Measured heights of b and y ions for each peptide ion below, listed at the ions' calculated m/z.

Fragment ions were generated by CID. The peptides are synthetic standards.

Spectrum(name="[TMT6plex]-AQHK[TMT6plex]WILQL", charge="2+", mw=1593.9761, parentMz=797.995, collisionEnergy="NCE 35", ms2={301.207: (3, "b1"), 429.266: (5, "b2"), 462.295: (7, "b4^2"), 555.335: (34, "b5^2"), 566.325: (5, "b3"), 611.877: (39, "b6^2"), 668.419: (72, "b7^2"), 672.408: (1, "y5"), 732.448: (100, "b8^2"), 923.583: (5, "b4"), 1029.666: (7, "y6"), 1109.662: (2, "b5"), 1166.725: (4, "y7"), 1222.746: (3, "b6"), 1294.783: (2, "y8"), 1335.830: (2, "b7")})

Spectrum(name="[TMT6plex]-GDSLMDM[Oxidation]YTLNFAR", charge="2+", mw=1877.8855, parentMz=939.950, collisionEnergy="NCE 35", ms2={402.219: (50, "b2"), 848.402: (100, "b6"), 1031.498: (50, "y8"), 1477.681: (25, "y12")})

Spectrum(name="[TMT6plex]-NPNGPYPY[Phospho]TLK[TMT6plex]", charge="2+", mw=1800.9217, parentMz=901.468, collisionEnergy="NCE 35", ms2={344.213: (67, "b1"), 376.276: (41, "y1"), 441.266: (10, "b2"), 465.749: (8, "y5^2"), 489.360: (10, "y2"), 547.280: (3, "y6^2"), 555.309: (35, "b3"), 590.407: (9, "y3"), 595.807: (7, "y7^2"), 612.330: (26, "b4"), 624.317: (3, "y8^2"), 681.339: (8, "y9^2"), 709.383: (5, "b5"), 729.865: (29, "y10^2"), 833.437: (8, "y4"), 872.446: (75, "b6"), 930.490: (100, "y5"), 1093.553: (11, "y6"), 1190.606: (29, "y7"), 1212.529: (6, "b8"), 1247.627: (38, "y8"), 1313.577: (3, "b9"), 1361.670: (17, "y9"), 1426.661: (15, "b10"), 1458.723: (76, "y10")})

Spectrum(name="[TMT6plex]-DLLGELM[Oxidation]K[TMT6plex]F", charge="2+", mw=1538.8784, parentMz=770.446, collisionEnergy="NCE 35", ms2={345.197: (40, "b1"), 458.281: (47, "b2"), 523.344: (20, "y2"), 571.365: (53, "b3"), 628.387: (13, "b4"), 670.380: (13, "y3"), 687.907: (100, "b8^2"), 757.429: (40, "b5"), 783.464: (13, "y4"), 870.513: (27, "b6"), 969.528: (40, "y6"), 1017.549: (7, "b7"), 1082.612: (20, "y7"), 1195.696: (20, "y8")})

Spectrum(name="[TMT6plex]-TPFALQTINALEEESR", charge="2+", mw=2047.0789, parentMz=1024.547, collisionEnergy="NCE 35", ms2={331.218: (25, "b1"), 391.194: (6, "y3"), 428.271: (1, "b2"), 520.236: (15, "y4"), 575.339: (15, "b3"), 645.320: (2, "y11^2"), 646.376: (32, "b4"), 649.279: (10, "y5"), 759.460: (25, "b5"), 762.363: (13, "y6"), 833.400: (17, "y7"), 859.441: (18, "y15^2"), 887.519: (25, "b6"), 947.443: (38, "y8"), 988.567: (16, "b7"), 1060.527: (24, "y9"), 1101.651: (13, "b8"), 1161.575: (50, "y10"), 1215.693: (10, "b9"), 1286.731: (12, "b10"), 1289.633: (43, "y11"), 1399.815: (9, "b11"), 1402.717: (33, "y12"), 1473.754: (19, "y13"), 1528.857: (12, "b12"), 1620.823: (5, "y14"), 1657.900: (7, "b13"), 1717.875: (100, "y15"), 1786.943: (8, "b14"), 1873.974: (4, "b15")})

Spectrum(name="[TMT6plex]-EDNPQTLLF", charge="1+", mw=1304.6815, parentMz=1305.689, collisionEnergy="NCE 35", ms2={474.240: (17, "b2"), 588.283: (16, "b3"), 685.335: (3, "b4"), 718.413: (2, "y6"), 813.394: (14, "b5"), 832.456: (1, "y7"), 914.442: (26, "b6"), 1027.526: (66, "b7"), 1140.610: (100, "b8")})

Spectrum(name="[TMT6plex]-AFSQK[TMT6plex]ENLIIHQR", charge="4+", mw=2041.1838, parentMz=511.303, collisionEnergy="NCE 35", ms2={175.119: (1, "y1"), 220.622: (5, "y3^2"), 277.164: (8, "y4^2"), 301.207: (2, "b1"), 303.178: (7, "y2"), 333.706: (7, "y5^2"), 341.530: (3, "y8^3"), 390.248: (3, "y6^2"), 440.236: (35, "y3"), 447.269: (5, "y7^2"), 448.276: (11, "b2"), 535.308: (4, "b3"), 553.320: (77, "y4"), 575.337: (30, "b6^2"), 581.335: (4, "y12^3"), 623.365: (7, "b12^3"), 632.359: (69, "b7^2"), 663.366: (3, "b4"), 666.405: (27, "y5"), 688.901: (100, "b8^2"), 690.420: (19, "y9^2"), 745.443: (41, "b9^2"), 779.489: (3, "y6"), 801.985: (10, "b10^2"), 893.532: (2, "y7")})

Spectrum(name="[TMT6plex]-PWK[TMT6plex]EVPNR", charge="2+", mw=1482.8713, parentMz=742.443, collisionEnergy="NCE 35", ms2={289.162: (1, "y2"), 307.666: (2, "y5^2"), 327.223: (1, "b1"), 386.215: (22, "y3"), 485.283: (81, "y4"), 486.295: (20, "y6^2"), 500.305: (34, "b4^2"), 513.302: (6, "b2"), 549.839: (32, "b5^2"), 579.335: (2, "y7^2"), 598.366: (3, "b6^2"), 614.326: (10, "y5"), 655.387: (30, "b7^2"), 870.560: (18, "b3"), 971.584: (21, "y6"), 999.603: (100, "b4"), 1098.671: (45, "b5"), 1157.663: (5, "y7"), 1195.724: (2, "b6"), 1309.767: (25, "b7")})

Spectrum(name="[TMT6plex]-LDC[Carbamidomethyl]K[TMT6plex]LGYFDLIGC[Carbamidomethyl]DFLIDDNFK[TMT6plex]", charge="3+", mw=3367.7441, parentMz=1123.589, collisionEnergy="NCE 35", ms2={343.254: (3, "b1"), 376.276: (9, "y1"), 458.281: (13, "b2"), 488.289: (2, "b4^2"), 490.766: (2, "y6^2"), 523.344: (6, "y2"), 544.831: (4, "b5^2"), 547.308: (1, "y7^2"), 573.341: (5, "b6^2"), 618.312: (1, "b3"), 620.842: (1, "y8^2"), 637.387: (23, "y3"), 654.873: (5, "b7^2"), 728.407: (1, "b8^2"), 752.414: (24, "y4"), 758.371: (1, "y10^2"), 785.921: (100, "b9^2"), 786.882: (68, "y11^2"), 842.463: (52, "b10^2"), 843.424: (29, "y12^2"), 867.441: (34, "y5"), 899.005: (58, "b11^2"), 899.966: (45, "y13^2"), 927.515: (12, "b12^2"), 957.479: (2, "y14^2"), 975.570: (4, "b4"), 980.525: (30, "y6"), 1007.531: (7, "b13^2"), 1031.014: (4, "y15^2"), 1065.044: (47, "b14^2"), 1088.654: (24, "b5"), 1093.609: (50, "y7"), 1112.545: (3, "y16^2"), 1138.578: (17, "b15^2"), 1141.056: (7, "y17^2"), 1145.675: (2, "b6"), 1195.120: (6, "b16^2"), 1197.598: (5, "y18^2"), 1240.677: (16, "y8"), 1251.662: (16, "b17^2"), 1308.739: (3, "b7"), 1355.704: (6, "y9"), 1366.689: (2, "b19^2"), 1423.711: (3, "b20^2"), 1455.807: (3, "b8"), 1513.756: (1, "y21^2"), 1515.735: (7, "y10"), 1570.834: (8, "b9"), 1572.757: (30, "y11"), 1683.918: (2, "b10"), 1685.841: (8, "y12"), 1797.002: (4, "b11"), 1798.925: (15, "y13")})

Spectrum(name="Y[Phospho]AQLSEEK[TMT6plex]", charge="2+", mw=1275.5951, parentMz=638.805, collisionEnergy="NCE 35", ms2={315.074: (18, "b2"), 361.200: (2, "y4^2"), 376.276: (50, "y1"), 417.742: (2, "y5^2"), 443.133: (35, "b3"), 481.771: (29, "y6^2"), 505.318: (43, "y2"), 517.290: (3, "y7^2"), 556.217: (56, "b4"), 634.361: (9, "y3"), 721.393: (100, "y4"), 772.291: (16, "b6"), 834.477: (47, "y5"), 901.334: (26, "b7"), 962.536: (1, "y6")})

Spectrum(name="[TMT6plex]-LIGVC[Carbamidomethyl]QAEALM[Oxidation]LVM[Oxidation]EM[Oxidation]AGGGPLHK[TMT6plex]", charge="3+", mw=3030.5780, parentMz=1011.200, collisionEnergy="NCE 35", ms2={376.276: (100, "y1"), 456.338: (50, "b2"), 513.335: (50, "y2"), 612.428: (50, "b4"), 723.471: (50, "y4"), 780.493: (50, "y5"), 837.514: (50, "y6"), 894.536: (50, "y7"), 965.573: (25, "y8"), 966.501: (50, "y16^2"), 971.555: (50, "b7"), 1100.597: (50, "b8"), 1171.634: (50, "b9"), 1284.718: (50, "b10"), 1288.631: (25, "y22^2"), 1328.662: (50, "b23^2"), 1431.754: (25, "b11")})